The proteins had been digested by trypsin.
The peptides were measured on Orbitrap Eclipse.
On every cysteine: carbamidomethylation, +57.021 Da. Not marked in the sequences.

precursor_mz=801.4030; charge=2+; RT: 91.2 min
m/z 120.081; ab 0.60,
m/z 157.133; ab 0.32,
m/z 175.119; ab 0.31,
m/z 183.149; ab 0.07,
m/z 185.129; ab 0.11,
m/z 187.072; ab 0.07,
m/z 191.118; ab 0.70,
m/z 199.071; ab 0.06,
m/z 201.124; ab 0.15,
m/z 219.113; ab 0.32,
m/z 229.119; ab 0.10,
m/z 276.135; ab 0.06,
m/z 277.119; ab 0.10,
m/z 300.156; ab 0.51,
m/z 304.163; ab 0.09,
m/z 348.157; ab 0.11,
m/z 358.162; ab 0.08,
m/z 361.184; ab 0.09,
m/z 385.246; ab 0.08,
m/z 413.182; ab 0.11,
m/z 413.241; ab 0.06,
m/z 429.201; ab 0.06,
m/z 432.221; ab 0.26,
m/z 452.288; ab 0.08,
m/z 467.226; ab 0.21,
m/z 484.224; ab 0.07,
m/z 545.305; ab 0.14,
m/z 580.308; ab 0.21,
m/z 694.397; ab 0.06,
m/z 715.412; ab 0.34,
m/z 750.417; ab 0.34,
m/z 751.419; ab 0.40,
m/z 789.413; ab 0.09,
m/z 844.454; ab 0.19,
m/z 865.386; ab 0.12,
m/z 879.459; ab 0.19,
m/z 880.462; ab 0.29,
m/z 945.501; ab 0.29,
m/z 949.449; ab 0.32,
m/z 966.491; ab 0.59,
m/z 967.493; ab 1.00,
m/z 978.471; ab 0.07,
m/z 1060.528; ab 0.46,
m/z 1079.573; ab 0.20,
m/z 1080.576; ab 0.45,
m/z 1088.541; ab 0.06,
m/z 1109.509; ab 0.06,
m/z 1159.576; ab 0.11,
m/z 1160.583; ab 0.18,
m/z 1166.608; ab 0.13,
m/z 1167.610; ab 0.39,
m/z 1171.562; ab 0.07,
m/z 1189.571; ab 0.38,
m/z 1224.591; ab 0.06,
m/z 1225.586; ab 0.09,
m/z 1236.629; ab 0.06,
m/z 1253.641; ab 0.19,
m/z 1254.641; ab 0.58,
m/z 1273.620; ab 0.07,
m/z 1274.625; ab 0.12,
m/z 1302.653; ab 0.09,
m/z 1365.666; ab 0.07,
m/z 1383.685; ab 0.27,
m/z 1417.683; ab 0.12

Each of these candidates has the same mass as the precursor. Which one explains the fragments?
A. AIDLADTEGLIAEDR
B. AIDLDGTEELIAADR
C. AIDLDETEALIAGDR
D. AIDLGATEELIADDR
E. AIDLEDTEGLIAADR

E, namely AIDLEDTEGLIAADR.

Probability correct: 0.99
Identified fragments:
* 300.16 = b3+
* 1060.53 = y10+
* 1189.57 = y11+
* 715.41 = y7+
* 157.13 = a2+
* 175.12 = y1+
* 945.50 = y9+
* 432.22 = y4+
* 844.45 = y8+
* 545.31 = y5+
* 1417.68 = y13+
* 185.13 = b2+
* 361.18 = y3+
* 1302.65 = y12+
* 358.16 = internal DLE
* 385.25 = a4+
* 1171.56 = y11-H2O+
* 413.24 = b4+